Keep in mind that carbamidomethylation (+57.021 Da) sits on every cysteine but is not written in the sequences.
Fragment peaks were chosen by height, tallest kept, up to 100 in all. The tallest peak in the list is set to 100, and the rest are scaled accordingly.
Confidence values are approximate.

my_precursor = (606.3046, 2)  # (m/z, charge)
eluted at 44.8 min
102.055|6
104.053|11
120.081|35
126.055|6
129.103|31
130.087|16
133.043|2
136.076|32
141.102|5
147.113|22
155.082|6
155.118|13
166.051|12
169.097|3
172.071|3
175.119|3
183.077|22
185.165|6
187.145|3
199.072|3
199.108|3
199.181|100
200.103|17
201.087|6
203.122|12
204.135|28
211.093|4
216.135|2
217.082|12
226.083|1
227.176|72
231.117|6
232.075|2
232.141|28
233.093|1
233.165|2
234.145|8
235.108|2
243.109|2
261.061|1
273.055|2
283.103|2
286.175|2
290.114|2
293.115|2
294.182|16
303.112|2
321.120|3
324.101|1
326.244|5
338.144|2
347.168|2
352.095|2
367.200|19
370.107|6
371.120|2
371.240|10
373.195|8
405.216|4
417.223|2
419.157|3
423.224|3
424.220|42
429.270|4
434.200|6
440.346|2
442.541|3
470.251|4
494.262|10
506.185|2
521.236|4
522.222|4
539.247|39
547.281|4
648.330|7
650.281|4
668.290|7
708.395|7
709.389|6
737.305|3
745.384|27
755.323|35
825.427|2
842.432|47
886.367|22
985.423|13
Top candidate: LLVMSEN[Deamidated]GYGK
Estimated probability: 99%
Modifications: deamidation on N7
Elemental formula: C53H86N12O18S
Intensity explained: 57%
Bond coverage: 9 of 10
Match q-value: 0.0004
Protein match: DNA gyrase subunit A (gyrA, A0AA87NPH2)
Measured neutral mass: 1210.595 Da
Ion assignments: a(2) (199.181) | b(2) (227.176) | y(4) (424.220) | y(5) (539.247) | y(7) (755.323) | imm. Y (136.076) | y(1)-H2O (129.103) | y(2) (204.135) | y(1) (147.113) | y(8) (886.367) | y(3) (367.200) | y(1)-NH3 (130.087) | y(9) (985.423) | int VM-CO (203.122) | int SE (217.082) | imm. M (104.053) | y(6) (668.290) | imm. E (102.055) | int VM (231.117) | b(3) (326.244) | y(6)-H2O (650.281) | y(5)-NH3 (522.222) | y(7)-H2O (737.305) | int SE-H2O (199.072)

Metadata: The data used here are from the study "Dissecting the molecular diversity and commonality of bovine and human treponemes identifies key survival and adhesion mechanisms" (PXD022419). Sample details: organism: Treponema sp. T19; material: cell pellet. Peptides were generated by digestion with trypsin. Which instrument? Q Exactive.